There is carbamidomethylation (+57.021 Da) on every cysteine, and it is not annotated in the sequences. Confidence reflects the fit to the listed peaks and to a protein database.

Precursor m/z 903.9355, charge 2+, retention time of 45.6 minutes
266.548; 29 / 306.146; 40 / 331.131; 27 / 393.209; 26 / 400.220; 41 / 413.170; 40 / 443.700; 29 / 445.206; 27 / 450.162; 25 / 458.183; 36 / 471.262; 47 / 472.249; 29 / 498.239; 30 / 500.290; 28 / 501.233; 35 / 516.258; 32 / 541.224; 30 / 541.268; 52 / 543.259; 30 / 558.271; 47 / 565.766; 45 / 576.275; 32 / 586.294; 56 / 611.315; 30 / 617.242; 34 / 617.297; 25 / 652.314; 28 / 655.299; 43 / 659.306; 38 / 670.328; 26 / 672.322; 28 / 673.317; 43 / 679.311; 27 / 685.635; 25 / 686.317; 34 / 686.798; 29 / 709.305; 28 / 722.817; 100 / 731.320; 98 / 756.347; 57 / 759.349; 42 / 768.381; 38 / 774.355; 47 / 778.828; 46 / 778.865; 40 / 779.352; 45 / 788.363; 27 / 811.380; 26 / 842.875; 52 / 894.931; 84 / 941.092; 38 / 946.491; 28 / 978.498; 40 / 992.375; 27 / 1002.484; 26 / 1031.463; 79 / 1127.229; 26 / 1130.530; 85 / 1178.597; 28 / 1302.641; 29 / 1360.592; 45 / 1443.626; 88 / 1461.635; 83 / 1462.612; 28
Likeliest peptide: LASQADSTEQVDDTILT [0.99]
Modified residues: none
Formula: C74H123N19O33
Share of listed intensity explained: 31%
Bond coverage: 9 of 16
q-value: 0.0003
Protein match: Stalled ribosome sensor GCN1 (GCN1, Q92616)
Residues: 2655-2671
Protein's organism: Homo sapiens
Neutral mass: 1805.856 Da
Stretches of unproven order: L1-Q4, E9-Q10, I15-T17
Fragment matches: {"1443.63": "b(14)-H2O", "1130.53": "b(11)", "894.93": "precursor-H2O^2+", "1461.64": "b(14)", "1031.46": "b(10)", "756.35": "b(8)-H2O", "586.29": "b(6)", "774.36": "b(8)", "471.26": "b(5)", "1360.59": "b(13)", "655.30": "b(7)-H2O", "673.32": "b(7)", "400.22": "b(4)"}

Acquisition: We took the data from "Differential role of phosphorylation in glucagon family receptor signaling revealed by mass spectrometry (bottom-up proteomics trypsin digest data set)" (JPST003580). Organism: Homo sapiens. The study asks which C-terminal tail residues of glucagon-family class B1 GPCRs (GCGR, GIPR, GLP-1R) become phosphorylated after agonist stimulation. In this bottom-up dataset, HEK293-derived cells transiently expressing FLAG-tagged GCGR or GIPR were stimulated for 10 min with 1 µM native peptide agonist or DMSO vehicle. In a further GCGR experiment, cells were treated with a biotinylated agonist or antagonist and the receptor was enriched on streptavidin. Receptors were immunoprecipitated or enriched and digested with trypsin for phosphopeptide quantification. Recorded for this sample: strain: FreeStyle 293-F; material: cells; treatment: vehicle (DMSO); time: 10 min. Digestion was done with trypsin.